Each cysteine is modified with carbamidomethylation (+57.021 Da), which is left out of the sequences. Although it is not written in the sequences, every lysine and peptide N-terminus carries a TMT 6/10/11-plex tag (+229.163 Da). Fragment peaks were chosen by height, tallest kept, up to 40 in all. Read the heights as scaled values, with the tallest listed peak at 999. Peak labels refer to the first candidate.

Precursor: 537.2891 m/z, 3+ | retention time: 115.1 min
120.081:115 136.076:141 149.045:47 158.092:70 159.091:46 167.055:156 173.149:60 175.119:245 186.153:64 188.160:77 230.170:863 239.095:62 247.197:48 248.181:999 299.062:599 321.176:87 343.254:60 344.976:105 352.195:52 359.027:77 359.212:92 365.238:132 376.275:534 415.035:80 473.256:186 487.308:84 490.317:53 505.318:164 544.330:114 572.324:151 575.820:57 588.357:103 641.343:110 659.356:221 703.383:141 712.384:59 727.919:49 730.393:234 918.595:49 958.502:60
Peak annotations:
tag ion 230.17
y1 376.28
b5 730.39
b4 659.36
b2 473.26
y2 505.32
b3 572.32
y4-CH4SO 703.38
a3 544.33
b4-H2O 641.34
y3-CH4SO 588.36
b1 359.21
y2-H2O 487.31
b7 958.50
b5-H2O 712.38
Proposed peptide: ENVSALDM[Oxidation]EK - firm
Modifications: oxidation on M8 | Molecular formula: C62[13C]8H118N14[15N]2O24S | Precursor error: +1.2 ppm | Matched intensity: 47% | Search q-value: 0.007 | From protein: Pinin (PNN, Q9H307) | Residues: 447-456 | Neutral mass: 1608.845 Da | Residues whose order the peaks leave open: L6-D7

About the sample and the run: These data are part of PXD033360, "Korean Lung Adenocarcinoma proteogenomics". The sample was prepared from Homo sapiens. Recorded for this sample: material: lung tissue; clinical group: never-smoker lung adenocarcinoma without EGFR or ALK alteration; extract: tryptic peptides, high-pH reversed-phase fraction, global proteome; fraction: 1. Digestion: trypsin. MS instrument: Q Exactive | fragmentation: HCD.